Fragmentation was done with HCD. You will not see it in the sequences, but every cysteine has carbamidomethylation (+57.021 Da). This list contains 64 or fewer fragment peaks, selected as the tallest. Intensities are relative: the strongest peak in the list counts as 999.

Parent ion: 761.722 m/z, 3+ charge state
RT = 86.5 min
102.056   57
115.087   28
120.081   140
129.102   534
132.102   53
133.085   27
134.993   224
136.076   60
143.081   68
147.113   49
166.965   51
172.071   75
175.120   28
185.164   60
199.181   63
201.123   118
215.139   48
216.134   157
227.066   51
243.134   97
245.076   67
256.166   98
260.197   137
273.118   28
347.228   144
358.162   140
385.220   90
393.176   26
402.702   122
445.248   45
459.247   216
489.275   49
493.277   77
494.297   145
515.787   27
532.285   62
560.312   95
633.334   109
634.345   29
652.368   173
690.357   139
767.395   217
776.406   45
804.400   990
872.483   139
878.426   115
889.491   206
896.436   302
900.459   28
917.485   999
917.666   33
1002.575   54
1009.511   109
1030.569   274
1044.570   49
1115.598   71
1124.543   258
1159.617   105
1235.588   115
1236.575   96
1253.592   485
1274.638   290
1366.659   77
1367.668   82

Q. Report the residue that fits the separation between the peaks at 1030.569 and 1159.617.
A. It works out to 129.048, which fits glutamate (E) (residue mass 129.043).

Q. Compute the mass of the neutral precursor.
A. Computed: 2282.144 Da. Method: (m/z − 1.00728) × 3.

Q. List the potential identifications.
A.
1. RLDFTGNLIEDIEDGTFSKL (confidence 0.99)

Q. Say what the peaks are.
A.
102.056: imm. E
120.081: imm. F
132.102: y1
172.071: internal GN
215.139: internal IE-CO
216.134: internal SK
227.066: internal ED-H2O
243.134: internal IE
245.076: internal ED
260.197: y2
273.118: internal TGN
347.228: y3
358.162: internal IED
385.220: b3
393.176: internal GTFS
402.702: b7++
459.247: b8++
494.297: y4
515.787: b9++
532.285: b4
633.334: b5
652.368: y6
690.357: b6
767.395: y7
776.406: a7
804.400: b7
878.426: y8-H2O
889.491: a8
896.436: y8
900.459: b8-NH3
917.485: b8
1002.575: a9
1009.511: y9
1030.569: b9
1124.543: y10
1159.617: b10
1235.588: y11-H2O
1236.575: y11-NH3
1253.592: y11
1274.638: b11
1366.659: y12
1367.668: y12 M+1

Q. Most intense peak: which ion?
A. At m/z 917.485: b8, corresponding to the first 8 residues (RLDFTGNL), charge 1+.

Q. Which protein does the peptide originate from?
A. Mimecan (OGN, P20774), residues 147 to 166.

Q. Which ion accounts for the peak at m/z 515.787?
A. Assignment for m/z 515.787: b9++, i.e. the first 9 residues (RLDFTGNLI), charge 2+.

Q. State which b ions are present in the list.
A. b3, b4, b5, b6, b7, b8, b9, b10 and b11.